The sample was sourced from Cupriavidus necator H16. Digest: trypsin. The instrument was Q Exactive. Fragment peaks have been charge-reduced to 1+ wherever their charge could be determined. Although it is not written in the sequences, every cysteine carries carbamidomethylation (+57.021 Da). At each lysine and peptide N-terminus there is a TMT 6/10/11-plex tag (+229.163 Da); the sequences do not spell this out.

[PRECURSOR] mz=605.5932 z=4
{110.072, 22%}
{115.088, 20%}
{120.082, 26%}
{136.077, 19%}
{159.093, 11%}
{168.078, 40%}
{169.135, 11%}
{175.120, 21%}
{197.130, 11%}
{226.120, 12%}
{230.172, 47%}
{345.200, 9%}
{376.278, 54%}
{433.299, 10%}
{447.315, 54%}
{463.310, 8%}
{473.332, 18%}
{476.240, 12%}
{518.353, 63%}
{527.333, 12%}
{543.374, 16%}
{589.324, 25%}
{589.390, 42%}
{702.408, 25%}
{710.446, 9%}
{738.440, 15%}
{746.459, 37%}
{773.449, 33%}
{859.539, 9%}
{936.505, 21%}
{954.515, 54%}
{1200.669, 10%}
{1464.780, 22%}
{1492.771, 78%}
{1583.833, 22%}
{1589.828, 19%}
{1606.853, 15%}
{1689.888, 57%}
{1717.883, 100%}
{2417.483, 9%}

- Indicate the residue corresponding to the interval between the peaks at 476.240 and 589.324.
  For a gap of 113.084, the match is leucine or isoleucine (L/I), with residue mass 113.084.

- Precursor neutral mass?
  Subtract 1.00728 from the m/z and multiply the result by 4: 2418.344 Da.

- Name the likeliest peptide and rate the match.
  1. DMLLAVGDRYEPQIAAAK [99%]

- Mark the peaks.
  376.28: y1
447.32: y2
518.35: y3
589.39: y4
345.20: b1
476.24: b2
589.32: b3
702.41: b4
773.45: b5
1200.67: b9
1492.77: b11
1589.83: b12
1717.88: b13
1464.78: a11
1689.89: a13
226.12: int PQ
136.08: immonium Y
230.17: whole tag

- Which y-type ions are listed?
  y1, y2, y3 and y4.

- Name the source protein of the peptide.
  NADH-quinone oxidoreductase subunit I (nuoI, Q0KCS2), residues 139 to 156.

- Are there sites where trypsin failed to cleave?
  Yes; the enzyme missed 1, after R9.